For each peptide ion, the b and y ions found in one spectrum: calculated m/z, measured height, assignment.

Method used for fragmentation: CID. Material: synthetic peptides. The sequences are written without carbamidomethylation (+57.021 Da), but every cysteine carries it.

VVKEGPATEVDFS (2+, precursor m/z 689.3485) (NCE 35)
mass_to_charge = 199.144 | i = 8 | annotation = b2
mass_to_charge = 253.118 | i = 26 | annotation = y2
mass_to_charge = 327.239 | i = 9 | annotation = b3
mass_to_charge = 341.200 | i = 3 | annotation = b7²⁺
mass_to_charge = 368.145 | i = 9 | annotation = y3
mass_to_charge = 391.724 | i = 4 | annotation = b8²⁺
mass_to_charge = 456.282 | i = 33 | annotation = b4
mass_to_charge = 467.214 | i = 17 | annotation = y4
mass_to_charge = 505.779 | i = 12 | annotation = b10²⁺
mass_to_charge = 513.303 | i = 31 | annotation = b5
mass_to_charge = 563.293 | i = 70 | annotation = b11²⁺
mass_to_charge = 590.280 | i = 57 | annotation = y11²⁺
mass_to_charge = 596.256 | i = 53 | annotation = y5
mass_to_charge = 610.356 | i = 20 | annotation = b6
mass_to_charge = 636.827 | i = 80 | annotation = b12²⁺
mass_to_charge = 639.814 | i = 47 | annotation = y12²⁺
mass_to_charge = 681.393 | i = 70 | annotation = b7
mass_to_charge = 697.304 | i = 7 | annotation = y6
mass_to_charge = 768.341 | i = 8 | annotation = y7
mass_to_charge = 782.441 | i = 60 | annotation = b8
mass_to_charge = 865.394 | i = 48 | annotation = y8
mass_to_charge = 911.483 | i = 52 | annotation = b9
mass_to_charge = 922.415 | i = 33 | annotation = y9
mass_to_charge = 1010.552 | i = 100 | annotation = b10
mass_to_charge = 1051.458 | i = 65 | annotation = y10
mass_to_charge = 1125.579 | i = 97 | annotation = b11
mass_to_charge = 1179.553 | i = 94 | annotation = y11
mass_to_charge = 1272.647 | i = 1 | annotation = b12

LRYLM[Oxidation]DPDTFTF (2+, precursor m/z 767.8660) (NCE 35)
mass_to_charge = 267.134 | i = 14 | annotation = y2
mass_to_charge = 270.192 | i = 4 | annotation = b2
mass_to_charge = 414.202 | i = 4 | annotation = y3
mass_to_charge = 433.256 | i = 1 | annotation = b3
mass_to_charge = 515.250 | i = 2 | annotation = y4
mass_to_charge = 546.340 | i = 6 | annotation = b4
mass_to_charge = 561.268 | i = 5 | annotation = b9²⁺
mass_to_charge = 634.803 | i = 26 | annotation = b10²⁺
mass_to_charge = 685.326 | i = 100 | annotation = b11²⁺
mass_to_charge = 693.375 | i = 18 | annotation = b5
mass_to_charge = 711.324 | i = 2 | annotation = y11²⁺
mass_to_charge = 727.330 | i = 28 | annotation = y6
mass_to_charge = 808.402 | i = 32 | annotation = b6
mass_to_charge = 842.357 | i = 10 | annotation = y7
mass_to_charge = 905.455 | i = 1 | annotation = b7
mass_to_charge = 989.392 | i = 4 | annotation = y8
mass_to_charge = 1020.482 | i = 12 | annotation = b8
mass_to_charge = 1121.530 | i = 14 | annotation = b9
mass_to_charge = 1265.539 | i = 6 | annotation = y10
mass_to_charge = 1268.598 | i = 36 | annotation = b10
mass_to_charge = 1369.646 | i = 2 | annotation = b11

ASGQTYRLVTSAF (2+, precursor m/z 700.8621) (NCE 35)
mass_to_charge = 237.123 | i = 11 | annotation = y2
mass_to_charge = 324.155 | i = 9 | annotation = y3
mass_to_charge = 344.156 | i = 2 | annotation = b4
mass_to_charge = 425.203 | i = 33 | annotation = y4
mass_to_charge = 488.764 | i = 5 | annotation = b9²⁺
mass_to_charge = 524.271 | i = 15 | annotation = y5
mass_to_charge = 529.287 | i = 4 | annotation = y9²⁺
mass_to_charge = 539.288 | i = 9 | annotation = b10²⁺
mass_to_charge = 582.804 | i = 29 | annotation = b11²⁺
mass_to_charge = 593.317 | i = 4 | annotation = y10²⁺
mass_to_charge = 608.267 | i = 4 | annotation = b6
mass_to_charge = 618.323 | i = 56 | annotation = b12²⁺
mass_to_charge = 621.828 | i = 5 | annotation = y11²⁺
mass_to_charge = 637.356 | i = 7 | annotation = y6
mass_to_charge = 665.344 | i = 5 | annotation = y12²⁺
mass_to_charge = 764.369 | i = 7 | annotation = b7
mass_to_charge = 793.457 | i = 7 | annotation = y7
mass_to_charge = 877.453 | i = 15 | annotation = b8
mass_to_charge = 956.520 | i = 7 | annotation = y8
mass_to_charge = 976.521 | i = 100 | annotation = b9
mass_to_charge = 1057.568 | i = 7 | annotation = y9
mass_to_charge = 1077.569 | i = 44 | annotation = b10
mass_to_charge = 1164.601 | i = 15 | annotation = b11
mass_to_charge = 1235.638 | i = 4 | annotation = b12

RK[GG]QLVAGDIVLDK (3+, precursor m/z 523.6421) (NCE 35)
mass_to_charge = 262.140 | i = 4 | annotation = y2
mass_to_charge = 264.156 | i = 2 | annotation = b3²⁺
mass_to_charge = 294.192 | i = 2 | annotation = y5²⁺
mass_to_charge = 320.698 | i = 12 | annotation = b4²⁺
mass_to_charge = 370.232 | i = 82 | annotation = b5²⁺
mass_to_charge = 375.224 | i = 9 | annotation = y3
mass_to_charge = 380.216 | i = 1 | annotation = y7²⁺
mass_to_charge = 399.246 | i = 5 | annotation = b2
mass_to_charge = 405.751 | i = 100 | annotation = b6²⁺
mass_to_charge = 415.735 | i = 18 | annotation = y8²⁺
mass_to_charge = 434.262 | i = 16 | annotation = b7²⁺
mass_to_charge = 465.269 | i = 11 | annotation = y9²⁺
mass_to_charge = 474.292 | i = 23 | annotation = y4
mass_to_charge = 491.775 | i = 14 | annotation = b8²⁺
mass_to_charge = 527.305 | i = 4 | annotation = b3
mass_to_charge = 548.317 | i = 22 | annotation = b9²⁺
mass_to_charge = 587.376 | i = 8 | annotation = y5
mass_to_charge = 597.851 | i = 19 | annotation = b10²⁺
mass_to_charge = 640.389 | i = 18 | annotation = b4
mass_to_charge = 654.393 | i = 19 | annotation = b11²⁺
mass_to_charge = 702.403 | i = 16 | annotation = y6
mass_to_charge = 706.909 | i = 2 | annotation = y12²⁺
mass_to_charge = 711.907 | i = 8 | annotation = b12²⁺
mass_to_charge = 739.457 | i = 16 | annotation = b5
mass_to_charge = 759.425 | i = 74 | annotation = y7
mass_to_charge = 810.494 | i = 1 | annotation = b6
mass_to_charge = 830.462 | i = 95 | annotation = y8
mass_to_charge = 929.530 | i = 8 | annotation = y9

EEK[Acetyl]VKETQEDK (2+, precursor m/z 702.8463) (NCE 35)
mass_to_charge = 262.140 | i = 28 | annotation = y2
mass_to_charge = 328.684 | i = 1 | annotation = b5²⁺
mass_to_charge = 391.182 | i = 6 | annotation = y3
mass_to_charge = 393.206 | i = 4 | annotation = b6²⁺
mass_to_charge = 429.198 | i = 32 | annotation = b3
mass_to_charge = 519.241 | i = 11 | annotation = y4
mass_to_charge = 528.266 | i = 8 | annotation = b4
mass_to_charge = 572.280 | i = 1 | annotation = b9²⁺
mass_to_charge = 573.804 | i = 70 | annotation = y9²⁺
mass_to_charge = 620.289 | i = 46 | annotation = y5
mass_to_charge = 629.794 | i = 14 | annotation = b10²⁺
mass_to_charge = 638.325 | i = 48 | annotation = y10²⁺
mass_to_charge = 656.361 | i = 2 | annotation = b5
mass_to_charge = 749.331 | i = 64 | annotation = y6
mass_to_charge = 785.404 | i = 14 | annotation = b6
mass_to_charge = 877.426 | i = 100 | annotation = y7
mass_to_charge = 886.452 | i = 5 | annotation = b7
mass_to_charge = 976.495 | i = 54 | annotation = y8
mass_to_charge = 1014.510 | i = 9 | annotation = b8
mass_to_charge = 1143.553 | i = 19 | annotation = b9
mass_to_charge = 1146.600 | i = 8 | annotation = y9
mass_to_charge = 1258.580 | i = 30 | annotation = b10

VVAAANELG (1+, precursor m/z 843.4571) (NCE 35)
mass_to_charge = 412.255 | i = 5 | annotation = b5
mass_to_charge = 432.209 | i = 2 | annotation = y4
mass_to_charge = 503.246 | i = 4 | annotation = y5
mass_to_charge = 526.298 | i = 6 | annotation = b6
mass_to_charge = 574.283 | i = 9 | annotation = y6
mass_to_charge = 645.320 | i = 17 | annotation = y7
mass_to_charge = 655.341 | i = 39 | annotation = b7
mass_to_charge = 768.425 | i = 100 | annotation = b8

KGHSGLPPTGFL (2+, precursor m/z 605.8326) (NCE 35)
mass_to_charge = 279.170 | i = 3 | annotation = y2
mass_to_charge = 323.183 | i = 3 | annotation = b3
mass_to_charge = 410.215 | i = 2 | annotation = b4
mass_to_charge = 437.239 | i = 1 | annotation = y4
mass_to_charge = 438.240 | i = 5 | annotation = b9²⁺
mass_to_charge = 467.236 | i = 10 | annotation = b5
mass_to_charge = 513.274 | i = 4 | annotation = y10²⁺
mass_to_charge = 534.292 | i = 8 | annotation = y5
mass_to_charge = 540.285 | i = 100 | annotation = b11²⁺
mass_to_charge = 541.785 | i = 12 | annotation = y11²⁺
mass_to_charge = 580.320 | i = 74 | annotation = b6
mass_to_charge = 631.345 | i = 79 | annotation = y6
mass_to_charge = 677.373 | i = 6 | annotation = b7
mass_to_charge = 744.429 | i = 2 | annotation = y7
mass_to_charge = 774.426 | i = 2 | annotation = b8
mass_to_charge = 801.451 | i = 2 | annotation = y8
mass_to_charge = 875.473 | i = 8 | annotation = b9
mass_to_charge = 888.483 | i = 4 | annotation = y9
mass_to_charge = 932.495 | i = 12 | annotation = b10
mass_to_charge = 1025.542 | i = 2 | annotation = y10
mass_to_charge = 1079.563 | i = 4 | annotation = b11
mass_to_charge = 1082.563 | i = 2 | annotation = y11